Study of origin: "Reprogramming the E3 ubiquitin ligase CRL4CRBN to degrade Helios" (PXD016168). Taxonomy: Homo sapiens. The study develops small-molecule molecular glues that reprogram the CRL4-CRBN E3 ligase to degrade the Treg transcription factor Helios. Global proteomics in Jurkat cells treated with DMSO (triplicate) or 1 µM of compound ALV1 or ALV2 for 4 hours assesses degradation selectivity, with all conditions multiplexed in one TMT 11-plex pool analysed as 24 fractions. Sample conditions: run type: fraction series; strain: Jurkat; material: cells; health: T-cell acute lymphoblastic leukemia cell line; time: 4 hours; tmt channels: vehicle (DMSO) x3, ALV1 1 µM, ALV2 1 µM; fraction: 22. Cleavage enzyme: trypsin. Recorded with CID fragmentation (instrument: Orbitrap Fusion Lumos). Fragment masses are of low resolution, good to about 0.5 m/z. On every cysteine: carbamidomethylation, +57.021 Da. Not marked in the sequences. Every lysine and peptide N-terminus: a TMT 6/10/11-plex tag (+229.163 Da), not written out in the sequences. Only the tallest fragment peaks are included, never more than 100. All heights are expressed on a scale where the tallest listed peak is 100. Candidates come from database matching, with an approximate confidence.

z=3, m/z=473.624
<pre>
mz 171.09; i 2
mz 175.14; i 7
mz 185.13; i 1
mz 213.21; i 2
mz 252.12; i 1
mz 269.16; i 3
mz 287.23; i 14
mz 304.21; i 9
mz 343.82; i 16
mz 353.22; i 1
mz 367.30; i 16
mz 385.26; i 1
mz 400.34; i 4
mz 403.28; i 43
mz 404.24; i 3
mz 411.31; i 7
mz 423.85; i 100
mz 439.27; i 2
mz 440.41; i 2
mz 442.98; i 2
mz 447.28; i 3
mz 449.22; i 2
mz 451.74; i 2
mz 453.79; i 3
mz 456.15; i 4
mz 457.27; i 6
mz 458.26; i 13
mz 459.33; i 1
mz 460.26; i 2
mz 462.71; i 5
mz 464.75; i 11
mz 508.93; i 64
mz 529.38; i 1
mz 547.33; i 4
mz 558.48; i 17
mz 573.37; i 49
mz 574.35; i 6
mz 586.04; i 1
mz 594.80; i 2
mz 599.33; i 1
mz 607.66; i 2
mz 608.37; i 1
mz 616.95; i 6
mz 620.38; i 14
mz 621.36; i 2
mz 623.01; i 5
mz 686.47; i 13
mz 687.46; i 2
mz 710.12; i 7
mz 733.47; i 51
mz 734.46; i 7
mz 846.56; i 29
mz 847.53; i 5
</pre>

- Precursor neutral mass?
  1417.850 Da, from (m/z − 1.00728) × 3.

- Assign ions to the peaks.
  423.85 = b6^2; 508.93 = b8^2; 733.47 = b5; 573.37 = y5; 403.28 = y3; 846.56 = b6; 558.48 = b9^2; 367.30 = b5^2; 343.82 = y6^2; 620.38 = b4; 287.23 = y5^2; 686.47 = y6; 304.21 = y2; 734.46 = b5 iso1; 175.14 = y1; 574.35 = y5 iso1; 457.27 = y4-NH3; 847.53 = b6 iso1; 623.01 = b10^2; 400.34 = y7^2; 404.24 = y3 iso1; 621.36 = b4 iso1; 687.46 = y6 iso1

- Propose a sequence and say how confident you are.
  VYGAILVAVER - very strong

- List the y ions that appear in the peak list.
  y1, y2, y3, y5, y6 and y7.

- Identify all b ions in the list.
  b4, b5, b6, b8, b9 and b10.

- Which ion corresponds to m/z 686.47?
  The annotation at m/z 686.47 is y6, which stands for the last 6 residues (LVAVER), charge 1+.